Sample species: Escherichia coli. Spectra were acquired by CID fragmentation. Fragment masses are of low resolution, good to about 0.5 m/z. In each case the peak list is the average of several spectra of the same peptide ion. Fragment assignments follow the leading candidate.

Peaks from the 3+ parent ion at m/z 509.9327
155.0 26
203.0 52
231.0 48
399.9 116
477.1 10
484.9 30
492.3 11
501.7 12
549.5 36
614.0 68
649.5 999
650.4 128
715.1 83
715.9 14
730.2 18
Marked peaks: {"y7^2": 399.9, "y9^2 +GL": 484.9, "y10^2 +E": 549.5, "y11^2 +E": 614.0, "y12^2 +A": 649.5, "y13^2 +M": 715.1, "b2 +VM": 231.0, "b7": 730.2, "a2": 203.0}
Possible identities:
  VMAEEGLPPKEATR, fairly confident
Modified residues: none | Calculated monoisotopic mass: 1526.7763 Da | Intensity explained: 88% | Bonds covered: 6 of 13 | Protein match: Multidrug efflux pump subunit AcrB (acrB, P31224) | Protein positions: 419-432 | Species: Escherichia coli | Order not shown by the fragments: G6-L7, P8-R14